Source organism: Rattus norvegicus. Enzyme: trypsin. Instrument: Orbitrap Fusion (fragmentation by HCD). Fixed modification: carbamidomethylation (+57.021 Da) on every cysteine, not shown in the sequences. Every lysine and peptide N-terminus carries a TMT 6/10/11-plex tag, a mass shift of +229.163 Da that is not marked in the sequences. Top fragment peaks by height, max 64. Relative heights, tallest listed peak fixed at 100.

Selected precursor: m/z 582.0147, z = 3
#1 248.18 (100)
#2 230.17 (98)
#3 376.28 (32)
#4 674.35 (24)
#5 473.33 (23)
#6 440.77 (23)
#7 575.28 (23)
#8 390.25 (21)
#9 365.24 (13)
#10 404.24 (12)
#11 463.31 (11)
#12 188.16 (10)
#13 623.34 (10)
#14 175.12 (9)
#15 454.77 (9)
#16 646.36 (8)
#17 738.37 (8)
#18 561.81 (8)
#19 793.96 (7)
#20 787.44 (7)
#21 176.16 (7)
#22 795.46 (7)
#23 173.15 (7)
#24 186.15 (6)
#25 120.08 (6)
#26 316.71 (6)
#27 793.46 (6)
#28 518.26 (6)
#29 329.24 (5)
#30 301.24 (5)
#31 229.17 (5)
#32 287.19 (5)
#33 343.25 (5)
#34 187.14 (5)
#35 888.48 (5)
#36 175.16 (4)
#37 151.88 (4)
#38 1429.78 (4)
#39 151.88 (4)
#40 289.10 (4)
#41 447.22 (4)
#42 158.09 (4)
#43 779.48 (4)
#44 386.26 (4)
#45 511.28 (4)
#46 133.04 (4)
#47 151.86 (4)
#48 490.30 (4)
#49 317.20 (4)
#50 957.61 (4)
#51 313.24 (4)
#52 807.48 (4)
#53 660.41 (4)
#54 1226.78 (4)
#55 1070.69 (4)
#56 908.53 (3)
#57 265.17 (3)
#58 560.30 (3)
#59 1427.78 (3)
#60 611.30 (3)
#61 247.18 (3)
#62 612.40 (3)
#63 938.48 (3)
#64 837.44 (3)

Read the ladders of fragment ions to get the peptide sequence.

Precursor (3+) at m/z 582.0147: neutral mass 1743.022 Da.

Series: y; read from: C-terminus; start: water plus a proton (19.018):
y1 376.28: +357.26 = K(+229.16)
y2 473.33: +97.05 = P
y 957.61: +484.28 = an unread stretch
y 1070.69: +113.08 = L/I
y 1226.78: +156.09 = a gap that could be R, or G + V
Subtracting the last y ion from MH+: 517.25 = a gap that could be C(+57.02) + Q, after taking off the terminal +229.16

Start at 1.007 (a proton) and follow the b series from the N-terminus:
b1 287.19: +286.18 = G with the terminal +229.16
b2 447.22: +160.03 = C(+57.02)
b3 518.26: +71.04 = A
b4 575.28: +57.02 = G
b5 674.35: +99.07 = V
b6 787.44: +113.09 = L/I
b7 888.48: +101.04 = T

Joining the ladders at b 888.48 and y 473.33: 383.23 = an unread stretch

Together the steps give GCAGVLT(383.23 Da)PK, with each open stretch written as its mass. Mass does not tell L from I, so L stands for either.

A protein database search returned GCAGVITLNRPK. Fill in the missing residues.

- LNR: calculated 383.228, observed 383.23
Its calculated mass is 1743.023 Da, and the precursor gives 1743.022.

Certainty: 99%
Assignments:
133.04,Imm-C(cam)
230.17,cleaved tag
287.19,b1
289.10,internal CAG
376.28,y1
447.22,b2
473.33,y2
518.26,b3
575.28,b4
612.40,y3-NH3
646.36,a5
674.35,b5
787.44,b6
888.48,b7
957.61,y6
1070.69,y7
1226.78,y9